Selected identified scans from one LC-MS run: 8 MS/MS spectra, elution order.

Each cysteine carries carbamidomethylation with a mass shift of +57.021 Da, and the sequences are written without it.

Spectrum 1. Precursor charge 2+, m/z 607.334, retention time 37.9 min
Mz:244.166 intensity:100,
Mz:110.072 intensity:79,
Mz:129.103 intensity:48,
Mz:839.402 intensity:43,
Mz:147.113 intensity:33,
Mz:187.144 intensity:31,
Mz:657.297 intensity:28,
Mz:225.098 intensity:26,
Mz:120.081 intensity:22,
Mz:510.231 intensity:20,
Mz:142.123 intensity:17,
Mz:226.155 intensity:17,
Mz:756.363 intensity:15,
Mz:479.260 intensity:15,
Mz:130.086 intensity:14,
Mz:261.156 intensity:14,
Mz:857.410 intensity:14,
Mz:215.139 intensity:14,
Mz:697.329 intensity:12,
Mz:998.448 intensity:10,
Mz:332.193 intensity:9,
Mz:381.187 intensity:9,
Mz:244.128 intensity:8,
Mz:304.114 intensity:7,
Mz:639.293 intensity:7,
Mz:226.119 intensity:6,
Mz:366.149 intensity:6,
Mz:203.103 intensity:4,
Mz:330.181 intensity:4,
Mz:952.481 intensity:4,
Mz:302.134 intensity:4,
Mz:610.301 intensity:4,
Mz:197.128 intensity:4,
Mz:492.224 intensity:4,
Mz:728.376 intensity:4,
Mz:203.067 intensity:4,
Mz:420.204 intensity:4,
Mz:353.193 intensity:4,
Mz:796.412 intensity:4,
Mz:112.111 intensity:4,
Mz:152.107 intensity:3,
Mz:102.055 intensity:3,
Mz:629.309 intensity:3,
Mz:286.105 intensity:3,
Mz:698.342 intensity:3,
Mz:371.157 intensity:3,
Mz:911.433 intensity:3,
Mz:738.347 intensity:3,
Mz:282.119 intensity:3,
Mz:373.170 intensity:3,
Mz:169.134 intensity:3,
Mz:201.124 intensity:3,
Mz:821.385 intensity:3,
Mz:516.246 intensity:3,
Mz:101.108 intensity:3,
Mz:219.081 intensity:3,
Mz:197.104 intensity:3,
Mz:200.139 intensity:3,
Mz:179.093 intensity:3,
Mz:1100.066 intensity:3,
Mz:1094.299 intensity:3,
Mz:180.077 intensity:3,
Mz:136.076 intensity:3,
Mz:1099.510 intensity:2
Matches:
  HSGVEFVTIPK	0.99
Modified residues: none
Calculated mass: 1212.6503 Da
Matched intensity: 71%
Fragment assignments:
mz,ion
101.108,imm. K
102.055,imm. E
110.072,imm. H
120.081,imm. F
129.103,y1-18
130.086,y1-17
147.113,y1
197.104,a2
201.124,int. VT
225.098,b2
226.119,int. SGV-18
226.155,y2-18
244.128,int. SGV
244.166,y2
282.119,b3
353.193,a4
373.170,int. SGVE
381.187,b4
420.204,b8-18^2
492.224,b5-18
510.231,b5
639.293,b6-18
657.297,b6
728.376,a7
738.347,b7-18
756.363,b7
839.402,b8-18
857.410,b8
952.481,b9-18
Probable co-eluting peptide: ITSDVSMFANK/2 at m/z 606.80, with b2 215.139, y2 261.156, y3 332.193, y4 479.260, y5 610.301, y6 697.329, y8 911.433, y10 1099.510

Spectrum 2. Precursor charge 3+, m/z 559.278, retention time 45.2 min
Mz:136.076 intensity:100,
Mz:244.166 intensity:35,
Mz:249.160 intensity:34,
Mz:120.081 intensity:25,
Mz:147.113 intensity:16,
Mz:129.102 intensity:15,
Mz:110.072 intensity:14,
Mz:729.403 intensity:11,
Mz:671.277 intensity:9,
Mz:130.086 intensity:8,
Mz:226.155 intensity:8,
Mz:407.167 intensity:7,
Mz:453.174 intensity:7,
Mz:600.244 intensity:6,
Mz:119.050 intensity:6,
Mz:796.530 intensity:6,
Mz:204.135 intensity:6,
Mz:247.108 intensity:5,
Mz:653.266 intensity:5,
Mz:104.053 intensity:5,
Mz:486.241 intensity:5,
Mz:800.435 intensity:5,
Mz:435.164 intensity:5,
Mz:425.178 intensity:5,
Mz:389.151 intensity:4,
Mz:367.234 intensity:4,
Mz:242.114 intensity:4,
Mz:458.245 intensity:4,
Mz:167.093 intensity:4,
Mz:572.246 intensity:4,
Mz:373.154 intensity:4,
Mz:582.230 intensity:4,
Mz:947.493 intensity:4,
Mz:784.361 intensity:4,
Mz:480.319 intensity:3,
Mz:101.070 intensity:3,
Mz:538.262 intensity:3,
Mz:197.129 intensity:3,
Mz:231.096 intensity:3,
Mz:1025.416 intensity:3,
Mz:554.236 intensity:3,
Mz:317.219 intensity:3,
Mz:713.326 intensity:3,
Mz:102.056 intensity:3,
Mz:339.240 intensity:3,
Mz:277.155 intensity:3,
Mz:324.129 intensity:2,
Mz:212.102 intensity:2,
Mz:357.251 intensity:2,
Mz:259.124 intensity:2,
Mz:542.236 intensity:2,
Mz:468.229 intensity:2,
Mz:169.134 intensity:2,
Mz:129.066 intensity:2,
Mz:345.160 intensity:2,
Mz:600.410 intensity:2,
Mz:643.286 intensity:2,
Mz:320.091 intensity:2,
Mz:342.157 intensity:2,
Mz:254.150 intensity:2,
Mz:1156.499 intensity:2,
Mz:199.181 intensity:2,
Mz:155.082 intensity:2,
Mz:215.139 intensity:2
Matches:
  YIEEGHFAPGSMLPK	0.99
Modified residues: none
Calculated mass: 1674.8076 Da
Matched intensity: 68%
Fragment assignments:
mz,ion
102.056,imm. E
104.053,imm. M
110.072,imm. H
120.081,imm. F
129.102,y1-18
130.086,y1-17
136.076,imm. Y
147.113,y1
155.082,int. PG
226.155,y2-18
242.114,int. PGS
244.166,y2
249.160,a2
277.155,b2
324.129,int. EGH
339.240,y3-18
342.157,int. GHF
357.251,y3
373.154,int. PGSM
453.174,int. EEGH
486.241,int. PGSML
729.403,y7
800.435,y8

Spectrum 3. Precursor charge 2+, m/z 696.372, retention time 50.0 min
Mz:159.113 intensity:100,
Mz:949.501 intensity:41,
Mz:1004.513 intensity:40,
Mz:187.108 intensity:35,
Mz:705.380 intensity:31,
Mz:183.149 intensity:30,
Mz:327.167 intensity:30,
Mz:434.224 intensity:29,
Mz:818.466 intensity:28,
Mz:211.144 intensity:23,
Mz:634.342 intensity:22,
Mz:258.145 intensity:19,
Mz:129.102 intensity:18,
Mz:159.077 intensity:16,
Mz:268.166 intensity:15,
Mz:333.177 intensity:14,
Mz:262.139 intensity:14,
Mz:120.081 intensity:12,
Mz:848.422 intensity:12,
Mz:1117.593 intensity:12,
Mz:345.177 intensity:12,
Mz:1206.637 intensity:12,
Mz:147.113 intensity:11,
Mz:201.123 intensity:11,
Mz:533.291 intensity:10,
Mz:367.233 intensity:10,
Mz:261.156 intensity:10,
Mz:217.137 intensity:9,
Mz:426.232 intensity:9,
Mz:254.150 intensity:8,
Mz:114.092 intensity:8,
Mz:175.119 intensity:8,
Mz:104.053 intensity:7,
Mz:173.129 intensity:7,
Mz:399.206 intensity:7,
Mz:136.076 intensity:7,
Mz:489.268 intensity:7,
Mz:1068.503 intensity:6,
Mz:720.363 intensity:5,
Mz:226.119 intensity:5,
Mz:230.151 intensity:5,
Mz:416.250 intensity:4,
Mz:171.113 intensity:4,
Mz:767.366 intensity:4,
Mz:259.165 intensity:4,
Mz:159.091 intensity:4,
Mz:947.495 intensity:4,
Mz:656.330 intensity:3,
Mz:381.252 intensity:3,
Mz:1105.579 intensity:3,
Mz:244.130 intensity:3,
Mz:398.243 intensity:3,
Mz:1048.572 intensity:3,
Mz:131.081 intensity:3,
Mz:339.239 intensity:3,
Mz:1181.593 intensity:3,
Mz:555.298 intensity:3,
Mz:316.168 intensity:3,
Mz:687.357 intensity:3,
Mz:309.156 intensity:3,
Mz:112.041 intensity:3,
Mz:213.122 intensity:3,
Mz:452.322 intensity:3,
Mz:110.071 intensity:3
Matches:
  LPIGVQSFEVM[Oxidation]R	0.90
Modified residues: oxidation on M11
Calculated mass: 1390.7279 Da
Matched intensity: 19%
Fragment assignments:
mz,ion
104.053,imm. M
120.081,imm. F
175.119,y1
183.149,a2
211.144,b2
381.252,b4
687.357,precursor-18^2
848.422,y7-64
947.495,y8-64
1004.513,y9-64
1068.503,y9
1181.593,y10
Probable co-eluting peptide: SVTGVMLATVTADK/2 at m/z 696.88, with y1 147.113, b2 187.108, y2 262.139, y3 333.177, b4 345.177, y4 434.224, y5 533.291, y6 634.342, y7 705.380, y8 818.466, y9 949.501, y10 1048.572, y12 1206.637

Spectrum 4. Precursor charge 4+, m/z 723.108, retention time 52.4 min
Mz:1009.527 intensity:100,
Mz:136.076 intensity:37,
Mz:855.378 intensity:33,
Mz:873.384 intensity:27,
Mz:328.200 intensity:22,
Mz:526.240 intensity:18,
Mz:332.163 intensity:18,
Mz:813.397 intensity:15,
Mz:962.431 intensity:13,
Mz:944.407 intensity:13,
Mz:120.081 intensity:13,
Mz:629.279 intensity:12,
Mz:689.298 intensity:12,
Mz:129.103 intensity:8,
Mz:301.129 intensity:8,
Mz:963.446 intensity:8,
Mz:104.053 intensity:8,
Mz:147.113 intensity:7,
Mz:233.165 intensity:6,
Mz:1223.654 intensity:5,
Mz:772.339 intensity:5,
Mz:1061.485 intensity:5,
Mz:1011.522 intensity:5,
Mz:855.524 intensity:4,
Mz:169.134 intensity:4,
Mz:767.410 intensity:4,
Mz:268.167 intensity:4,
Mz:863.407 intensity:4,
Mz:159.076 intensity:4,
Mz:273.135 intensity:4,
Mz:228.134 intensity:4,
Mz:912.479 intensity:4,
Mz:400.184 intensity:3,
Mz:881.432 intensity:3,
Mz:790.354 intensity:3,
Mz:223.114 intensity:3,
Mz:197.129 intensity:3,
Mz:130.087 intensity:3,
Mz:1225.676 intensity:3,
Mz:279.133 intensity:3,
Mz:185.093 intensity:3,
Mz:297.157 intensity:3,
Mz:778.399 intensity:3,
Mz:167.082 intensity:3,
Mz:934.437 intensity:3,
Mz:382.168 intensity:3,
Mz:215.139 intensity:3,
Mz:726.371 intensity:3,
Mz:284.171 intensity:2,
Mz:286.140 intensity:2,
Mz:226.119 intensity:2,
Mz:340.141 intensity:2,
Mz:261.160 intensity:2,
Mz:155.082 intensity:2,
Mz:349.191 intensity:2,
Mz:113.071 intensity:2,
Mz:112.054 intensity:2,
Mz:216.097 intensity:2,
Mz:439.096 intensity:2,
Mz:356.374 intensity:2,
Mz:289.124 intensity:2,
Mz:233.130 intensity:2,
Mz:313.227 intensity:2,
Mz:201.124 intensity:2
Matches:
  HYGPAYTTAVGTMSSAATLPVALNCAHK	0.90
Modified residues: only the fixed ones
Calculated mass: 2888.3949 Da
Matched intensity: 66%
Fragment assignments:
mz,ion
104.053,imm. M
129.103,y1-18
130.087,y1-17
136.076,imm. Y
147.113,y1
155.082,int. GP
159.076,int. GT
169.134,int. PV-28
197.129,int. PV
215.139,int. TL
226.119,int. GPA
228.134,int. LN
268.167,int. PVA
273.135,a2
284.171,y2
301.129,b2
340.141,b3-18
526.240,b5
629.279,y5
689.298,b6
772.339,b7-18
790.354,b7
813.397,y7
873.384,b8-18
912.479,y8
934.437,a9
944.407,b9-18
962.431,b9
1009.527,y9
1061.485,b10
1223.654,y11

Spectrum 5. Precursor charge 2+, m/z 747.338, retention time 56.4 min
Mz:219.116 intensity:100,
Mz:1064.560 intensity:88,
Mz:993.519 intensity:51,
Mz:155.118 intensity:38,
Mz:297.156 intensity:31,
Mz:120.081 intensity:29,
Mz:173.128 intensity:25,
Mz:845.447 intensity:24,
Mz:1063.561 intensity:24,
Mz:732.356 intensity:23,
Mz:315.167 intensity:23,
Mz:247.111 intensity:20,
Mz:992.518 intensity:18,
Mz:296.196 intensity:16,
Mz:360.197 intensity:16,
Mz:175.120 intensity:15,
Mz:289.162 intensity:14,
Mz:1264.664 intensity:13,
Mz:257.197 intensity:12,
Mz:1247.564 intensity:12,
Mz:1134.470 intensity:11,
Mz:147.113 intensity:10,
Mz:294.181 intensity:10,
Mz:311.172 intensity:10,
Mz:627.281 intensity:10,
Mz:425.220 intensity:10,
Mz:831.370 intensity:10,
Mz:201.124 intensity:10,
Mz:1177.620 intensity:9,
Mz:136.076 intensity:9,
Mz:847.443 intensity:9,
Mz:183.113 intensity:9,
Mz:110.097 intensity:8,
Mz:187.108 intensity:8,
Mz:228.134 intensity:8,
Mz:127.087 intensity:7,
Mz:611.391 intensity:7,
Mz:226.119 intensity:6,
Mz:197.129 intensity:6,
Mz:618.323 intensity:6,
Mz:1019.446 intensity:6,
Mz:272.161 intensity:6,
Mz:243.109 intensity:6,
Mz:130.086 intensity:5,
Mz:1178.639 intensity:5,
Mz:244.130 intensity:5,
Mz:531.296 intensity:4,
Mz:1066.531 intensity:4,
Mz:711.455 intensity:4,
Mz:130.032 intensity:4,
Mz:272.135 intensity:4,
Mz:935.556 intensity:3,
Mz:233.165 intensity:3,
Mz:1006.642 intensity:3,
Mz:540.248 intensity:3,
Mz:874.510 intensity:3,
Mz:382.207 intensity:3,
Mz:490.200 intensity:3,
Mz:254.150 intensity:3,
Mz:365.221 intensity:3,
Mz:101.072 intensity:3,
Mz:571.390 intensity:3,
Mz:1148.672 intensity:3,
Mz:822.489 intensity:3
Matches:
  M[Oxidation]VIDSTGFSDMFK	0.99
Modified residues: oxidation on M1
Calculated mass: 1492.6578 Da
Matched intensity: 32%
Fragment assignments:
mz,ion
120.081,imm. F
130.086,y1-17
147.113,y1
183.113,b2-64
219.116,a2
247.111,b2
294.181,y2
296.196,b3-64
360.197,b3
425.220,y3
540.248,y4
627.281,y5
831.370,y7
1019.446,y9
1134.470,y10
1247.564,y11
Probable co-eluting peptide: AGVSIAFINSIENR/2 at m/z 745.90, with y1 175.120, b3 228.134, y2 289.162, b4 315.167, y5 618.323, y7 845.447, y8 992.518

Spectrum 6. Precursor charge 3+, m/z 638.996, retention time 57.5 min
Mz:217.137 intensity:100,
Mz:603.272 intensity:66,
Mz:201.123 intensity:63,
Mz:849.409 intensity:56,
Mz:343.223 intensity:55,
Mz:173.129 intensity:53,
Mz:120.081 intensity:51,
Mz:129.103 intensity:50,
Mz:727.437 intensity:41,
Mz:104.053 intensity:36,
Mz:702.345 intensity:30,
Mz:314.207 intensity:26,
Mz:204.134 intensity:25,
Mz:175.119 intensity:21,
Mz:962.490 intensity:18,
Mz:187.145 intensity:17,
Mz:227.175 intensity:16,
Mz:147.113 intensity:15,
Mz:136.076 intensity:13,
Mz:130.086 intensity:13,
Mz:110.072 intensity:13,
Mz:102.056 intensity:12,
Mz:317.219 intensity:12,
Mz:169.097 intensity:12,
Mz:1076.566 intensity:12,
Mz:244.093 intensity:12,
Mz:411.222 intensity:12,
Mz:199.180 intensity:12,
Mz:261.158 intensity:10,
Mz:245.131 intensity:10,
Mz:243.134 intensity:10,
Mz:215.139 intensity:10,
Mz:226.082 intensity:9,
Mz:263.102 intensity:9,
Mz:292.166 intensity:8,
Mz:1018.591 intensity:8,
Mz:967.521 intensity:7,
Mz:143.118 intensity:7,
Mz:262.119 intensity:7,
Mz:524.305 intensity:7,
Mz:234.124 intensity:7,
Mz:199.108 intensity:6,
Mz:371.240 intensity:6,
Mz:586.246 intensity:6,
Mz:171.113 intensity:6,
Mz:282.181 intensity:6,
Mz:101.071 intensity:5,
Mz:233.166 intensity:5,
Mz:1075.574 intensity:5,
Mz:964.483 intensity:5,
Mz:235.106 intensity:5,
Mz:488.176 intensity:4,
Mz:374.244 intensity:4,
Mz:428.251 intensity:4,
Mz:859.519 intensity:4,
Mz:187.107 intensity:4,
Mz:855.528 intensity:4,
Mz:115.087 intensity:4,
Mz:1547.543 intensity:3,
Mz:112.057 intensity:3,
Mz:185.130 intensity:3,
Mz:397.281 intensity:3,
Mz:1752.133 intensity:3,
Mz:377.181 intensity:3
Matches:
  MIENFDFYKPALELGK	0.90
Modified residues: none
Calculated mass: 1913.9597 Da
Matched intensity: 39%
Fragment assignments:
mz,ion
102.056,imm. E
104.053,imm. M
120.081,imm. F
129.103,y1-18
130.086,y1-17
136.076,imm. Y
147.113,y1
187.107,y2-17
204.134,y2
217.137,a2
245.131,b2
282.181,int. PAL
317.219,y3
411.222,int. PALE
428.251,y4-18
524.305,int. PALEL
727.437,y7
855.528,y8
1018.591,y9
Probable co-eluting peptide: SILLFVPESDR/2 at m/z 638.35, with y1 175.119, b2 201.123, b3 314.207, y5 603.272, y6 702.345, y7 849.409, y8 962.490, y9 1075.574

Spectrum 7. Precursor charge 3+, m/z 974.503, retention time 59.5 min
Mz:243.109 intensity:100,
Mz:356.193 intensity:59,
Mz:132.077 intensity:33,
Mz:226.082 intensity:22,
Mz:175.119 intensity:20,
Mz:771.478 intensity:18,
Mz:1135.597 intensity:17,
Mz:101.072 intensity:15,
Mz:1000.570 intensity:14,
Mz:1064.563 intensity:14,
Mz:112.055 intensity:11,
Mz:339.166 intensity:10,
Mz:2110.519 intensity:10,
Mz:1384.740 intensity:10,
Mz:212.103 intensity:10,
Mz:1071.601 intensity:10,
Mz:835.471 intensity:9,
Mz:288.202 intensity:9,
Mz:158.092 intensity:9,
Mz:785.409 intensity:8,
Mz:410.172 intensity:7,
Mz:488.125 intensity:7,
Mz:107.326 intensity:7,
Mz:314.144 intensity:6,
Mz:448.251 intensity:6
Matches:
  NQILTQSGTAM[Oxidation]LAQANQATQSVM[Oxidation]TLLR	0.90
Modified residues: oxidation on M11 and oxidation on M23
Calculated mass: 2920.4746 Da
Matched intensity: 71%
Fragment assignments:
mz,ion
101.072,imm. Q
158.092,y1-17
175.119,y1
226.082,b2-17
243.109,b2
288.202,y2
314.144,int. QAN
339.166,b3-17
356.193,b3
785.409,b7
835.471,y7
1000.570,y9-64
1064.563,y9
1135.597,y10

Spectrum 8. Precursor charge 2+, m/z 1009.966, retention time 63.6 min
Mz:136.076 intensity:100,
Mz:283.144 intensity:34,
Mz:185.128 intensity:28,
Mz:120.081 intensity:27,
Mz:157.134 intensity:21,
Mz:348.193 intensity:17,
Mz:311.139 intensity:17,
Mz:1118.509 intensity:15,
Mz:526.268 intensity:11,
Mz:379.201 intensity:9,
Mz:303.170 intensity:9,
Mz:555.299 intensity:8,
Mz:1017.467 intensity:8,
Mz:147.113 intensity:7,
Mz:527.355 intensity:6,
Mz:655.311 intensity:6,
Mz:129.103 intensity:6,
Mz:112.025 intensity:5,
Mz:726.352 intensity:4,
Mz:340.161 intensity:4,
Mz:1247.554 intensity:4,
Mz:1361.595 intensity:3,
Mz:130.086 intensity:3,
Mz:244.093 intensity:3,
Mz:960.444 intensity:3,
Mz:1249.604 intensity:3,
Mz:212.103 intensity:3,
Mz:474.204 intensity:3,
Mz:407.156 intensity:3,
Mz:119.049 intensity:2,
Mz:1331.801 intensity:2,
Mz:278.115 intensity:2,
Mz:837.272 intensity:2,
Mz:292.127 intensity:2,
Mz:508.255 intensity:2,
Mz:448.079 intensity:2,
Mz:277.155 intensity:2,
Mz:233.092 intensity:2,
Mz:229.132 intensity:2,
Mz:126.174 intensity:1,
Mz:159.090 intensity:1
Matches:
  AIYFYNETGSFAEFTMK	0.99
Modified residues: none
Calculated mass: 2017.9132 Da
Matched intensity: 87%
Fragment assignments:
mz,ion
120.081,imm. F
129.103,y1-18
130.086,y1-17
136.076,imm. Y
147.113,y1
157.134,a2
185.128,b2
244.093,int. NE
277.155,int. IY
278.115,int. YN
283.144,int. YF-28
292.127,int. GSF
311.139,int. YF
348.193,b3
379.201,y3
407.156,int. YNE
474.204,int. YFY
508.255,y4-18
526.268,y4
655.311,y5
726.352,y6
960.444,y8
1017.467,y9
1118.509,y10
1247.554,y11
1361.595,y12

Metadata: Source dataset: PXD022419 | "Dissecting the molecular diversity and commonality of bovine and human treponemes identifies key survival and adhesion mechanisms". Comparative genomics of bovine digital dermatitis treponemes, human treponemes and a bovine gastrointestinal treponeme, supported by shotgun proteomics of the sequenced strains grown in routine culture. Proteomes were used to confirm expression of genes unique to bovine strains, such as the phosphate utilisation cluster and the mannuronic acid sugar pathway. Sample details: organism: Treponema pedis; material: cell pellet. Digestion was done with trypsin. The data come from Q Exactive.